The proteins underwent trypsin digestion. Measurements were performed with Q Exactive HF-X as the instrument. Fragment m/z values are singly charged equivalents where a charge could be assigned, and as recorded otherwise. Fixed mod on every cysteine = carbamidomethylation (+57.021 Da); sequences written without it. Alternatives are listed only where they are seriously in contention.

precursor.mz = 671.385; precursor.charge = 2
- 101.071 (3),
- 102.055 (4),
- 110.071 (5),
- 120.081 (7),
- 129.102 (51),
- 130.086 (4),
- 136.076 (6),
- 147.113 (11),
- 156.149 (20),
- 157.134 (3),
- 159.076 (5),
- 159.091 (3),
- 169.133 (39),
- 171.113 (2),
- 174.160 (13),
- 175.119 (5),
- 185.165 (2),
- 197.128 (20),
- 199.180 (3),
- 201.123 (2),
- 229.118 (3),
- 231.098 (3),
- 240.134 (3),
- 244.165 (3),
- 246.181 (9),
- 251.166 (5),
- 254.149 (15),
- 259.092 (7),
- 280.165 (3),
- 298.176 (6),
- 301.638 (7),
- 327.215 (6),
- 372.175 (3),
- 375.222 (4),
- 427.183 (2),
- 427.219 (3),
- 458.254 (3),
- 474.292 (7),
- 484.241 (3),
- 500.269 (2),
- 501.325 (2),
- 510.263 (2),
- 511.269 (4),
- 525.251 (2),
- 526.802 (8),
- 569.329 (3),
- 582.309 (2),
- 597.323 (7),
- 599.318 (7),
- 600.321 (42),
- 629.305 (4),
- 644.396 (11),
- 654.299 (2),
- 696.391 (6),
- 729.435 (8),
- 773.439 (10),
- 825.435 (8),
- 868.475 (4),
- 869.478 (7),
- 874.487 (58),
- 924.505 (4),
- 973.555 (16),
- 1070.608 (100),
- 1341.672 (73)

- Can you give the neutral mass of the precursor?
  1340.755 Da, obtained as 2 × (m/z − 1.00728).

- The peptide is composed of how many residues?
  It contains 13 residues.

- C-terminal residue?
  K = lysine.

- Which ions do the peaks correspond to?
  y1 (147.113), y2 (246.181), y3 (375.222), y4 (474.292), y6 (644.396), y7 (773.439), y8 (874.487), y9 (973.555), y10 (1070.608), b2 (159.076), b6 (569.329), b9 (868.475), y1-H2O (129.102), y1-NH3 (130.086), y10-H2O++ (526.802), b3-H2O (254.149), a3 (244.165), internal SIP-H2O (280.165), internal SIP (298.176), internal PVTE (427.219), internal PVTEG (484.241), internal PVTEGI (597.323), immonium E (102.055)

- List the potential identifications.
  ASIPVTEGIVEVK, 0.99